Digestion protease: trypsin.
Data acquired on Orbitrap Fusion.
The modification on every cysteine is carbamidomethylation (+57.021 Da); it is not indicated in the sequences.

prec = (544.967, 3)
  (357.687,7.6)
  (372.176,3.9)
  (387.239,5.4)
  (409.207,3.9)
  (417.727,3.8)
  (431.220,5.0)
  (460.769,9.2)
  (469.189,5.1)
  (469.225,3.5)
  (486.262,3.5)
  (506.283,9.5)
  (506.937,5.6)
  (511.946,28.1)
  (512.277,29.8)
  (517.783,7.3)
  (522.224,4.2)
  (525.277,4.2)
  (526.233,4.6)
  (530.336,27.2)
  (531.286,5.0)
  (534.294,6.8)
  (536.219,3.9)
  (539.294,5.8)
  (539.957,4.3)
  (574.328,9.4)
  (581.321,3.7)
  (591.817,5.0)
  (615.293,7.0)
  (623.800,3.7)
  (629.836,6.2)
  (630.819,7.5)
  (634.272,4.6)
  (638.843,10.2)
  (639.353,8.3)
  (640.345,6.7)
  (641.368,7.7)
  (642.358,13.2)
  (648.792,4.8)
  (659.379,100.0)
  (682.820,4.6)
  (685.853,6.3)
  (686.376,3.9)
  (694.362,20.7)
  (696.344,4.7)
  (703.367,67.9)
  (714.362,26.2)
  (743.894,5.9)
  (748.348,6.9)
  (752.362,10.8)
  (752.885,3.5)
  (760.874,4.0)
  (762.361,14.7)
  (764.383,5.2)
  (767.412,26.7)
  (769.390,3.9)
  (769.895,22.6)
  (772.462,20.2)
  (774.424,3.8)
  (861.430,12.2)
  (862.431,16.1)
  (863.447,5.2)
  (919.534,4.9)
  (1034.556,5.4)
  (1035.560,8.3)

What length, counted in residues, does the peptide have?
The peptide has 13 residues.

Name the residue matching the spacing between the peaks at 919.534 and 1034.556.
Gap of 115.022 observed, consistent with residue mass 115.027 for aspartate (D).

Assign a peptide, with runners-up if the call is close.
VKEEIDFIENIRK
Confidence: confident

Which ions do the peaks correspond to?
357.687 [b6++] | 372.176 [internal EEI] | 431.220 [b7++] | 469.225 [b4-NH3] | 511.946 [y12+++] | 512.277 [y12+++ 13C] | 517.783 [y8++] | 530.336 [y4] | 539.294 [precursor-NH3+++] | 574.328 [y9++] | 581.321 [b5-H2O] | 629.836 [y10-H2O++] | 638.843 [y10++] | 641.368 [y5-H2O] | 642.358 [y5-NH3] | 659.379 [y5] | 694.362 [y11-H2O++] | 696.344 [b6-H2O] | 703.367 [y11++] | 714.362 [b6] | 743.894 [b12++] | 767.412 [y12++] | 772.462 [y6] | 861.430 [b7] | 919.534 [y7] | 1034.556 [y8]